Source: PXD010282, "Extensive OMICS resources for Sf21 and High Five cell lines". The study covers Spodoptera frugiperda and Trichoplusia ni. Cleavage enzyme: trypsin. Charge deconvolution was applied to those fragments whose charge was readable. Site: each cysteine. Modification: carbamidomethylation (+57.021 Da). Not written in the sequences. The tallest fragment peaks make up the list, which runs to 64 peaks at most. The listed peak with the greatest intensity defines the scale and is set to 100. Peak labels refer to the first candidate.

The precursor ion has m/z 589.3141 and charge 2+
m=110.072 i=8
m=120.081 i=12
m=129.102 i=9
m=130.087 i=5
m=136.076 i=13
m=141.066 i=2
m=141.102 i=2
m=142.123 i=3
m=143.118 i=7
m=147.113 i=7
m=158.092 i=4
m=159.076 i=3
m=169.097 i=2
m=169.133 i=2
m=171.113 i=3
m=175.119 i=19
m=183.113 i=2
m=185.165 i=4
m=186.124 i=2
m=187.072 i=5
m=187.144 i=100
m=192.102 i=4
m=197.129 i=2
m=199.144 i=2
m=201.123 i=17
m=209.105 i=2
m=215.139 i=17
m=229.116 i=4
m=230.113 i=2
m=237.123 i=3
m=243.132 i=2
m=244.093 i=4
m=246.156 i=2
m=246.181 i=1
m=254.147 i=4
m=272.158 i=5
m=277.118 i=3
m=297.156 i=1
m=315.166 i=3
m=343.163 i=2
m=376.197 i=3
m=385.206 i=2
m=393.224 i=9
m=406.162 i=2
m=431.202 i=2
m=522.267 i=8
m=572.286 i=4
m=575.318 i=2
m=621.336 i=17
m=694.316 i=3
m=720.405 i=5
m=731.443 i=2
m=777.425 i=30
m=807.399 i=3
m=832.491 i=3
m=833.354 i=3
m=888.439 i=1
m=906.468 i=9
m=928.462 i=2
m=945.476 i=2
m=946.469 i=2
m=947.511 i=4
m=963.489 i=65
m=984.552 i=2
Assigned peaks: y1+ (175.119) | y2+ (246.156) | y3+ (393.224) | y4+ (522.267) | y5+ (621.336) | y6+ (720.405) | y7+ (777.425) | y8+ (906.468) | y9+ (963.489) | b2+ (215.139) | b3+ (272.158) | y1-NH3+ (158.092) | y3-NH3+ (376.197) | y9-H2O+ (945.476) | y9-NH3+ (946.469) | b2-H2O+ (197.129) | b3-H2O+ (254.147) | a2+ (187.144) | int(LG-CO) (143.118) | int(GE-CO) (159.076) | int(LG) (171.113) | int(GE) (187.072) | int(VV) (199.144) | int(GEG) (244.093) | int(EF) (277.118) | int(GEGV) (343.163) | int(EGVV) (385.206) | immonium F (120.081)
Ranked matches:
* TLGEGVVEFAR (very high)
Molecular formula: C52H84N14O17
Theoretical neutral mass: 1176.6139 Da
Precursor error: -0.2 ppm
Bond coverage: 9 of 10
Neutral mass: 1176.614 Da